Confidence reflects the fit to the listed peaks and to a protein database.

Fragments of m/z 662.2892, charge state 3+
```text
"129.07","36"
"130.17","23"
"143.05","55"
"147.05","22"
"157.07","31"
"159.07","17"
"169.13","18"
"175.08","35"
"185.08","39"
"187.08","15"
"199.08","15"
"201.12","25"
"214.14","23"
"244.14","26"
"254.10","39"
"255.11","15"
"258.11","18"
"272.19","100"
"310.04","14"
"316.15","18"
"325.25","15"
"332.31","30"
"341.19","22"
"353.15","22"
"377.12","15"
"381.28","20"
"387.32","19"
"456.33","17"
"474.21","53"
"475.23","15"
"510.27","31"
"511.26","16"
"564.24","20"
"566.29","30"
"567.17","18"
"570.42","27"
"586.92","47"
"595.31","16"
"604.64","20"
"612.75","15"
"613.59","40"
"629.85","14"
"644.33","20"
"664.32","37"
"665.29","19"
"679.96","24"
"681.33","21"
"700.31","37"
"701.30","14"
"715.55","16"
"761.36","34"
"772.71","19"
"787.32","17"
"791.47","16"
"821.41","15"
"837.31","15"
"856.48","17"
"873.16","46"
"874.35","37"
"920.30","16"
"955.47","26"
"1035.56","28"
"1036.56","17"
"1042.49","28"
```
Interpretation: AAAEDAWHDEKPPQS[+79.9663]PR (confidence 0.99)
Modifications: phosphorylation on S15 | Formula: C82H122N25O31P | Calculated monoisotopic mass: 1983.8476 Da | Intensity explained: 43% | Cleavages seen: 6 of 16 | Protein: Testis-specific Y-encoded-like protein 5 (Tspyl5, Q69ZB3) | Order not shown by the fragments: E4-K11, P13-S15
Peak annotations: 272.19 is y2; 143.05 is b2; 586.92 is y10-H3PO4²⁺; 873.16 is y15-H3PO4²⁺; 254.10 is y2-H2O; 664.32 is y5; 175.08 is y1; 761.36 is y6; 157.07 is y1-H2O; 566.29 is y5-H3PO4; 1035.56 is y9-H3PO4; 679.96 is y11-H3PO4²⁺; 214.14 is b3; 341.19 is y3-H3PO4; 381.28 is y6²⁺; 665.29 is y5 iso1; 1036.56 is y9-H3PO4 iso1; 159.07 is immonium W; 791.47 is y7-H3PO4; 715.55 is y12-H3PO4²⁺; 612.75 is b11²⁺; 325.25 is b4-H2O; 629.85 is precursor-H3PO4³⁺

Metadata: Organism of origin: Mus musculus. Instrument for these spectra: Orbitrap Fusion Lumos. Low-resolution MS/MS; allow 0.5 m/z on fragment masses.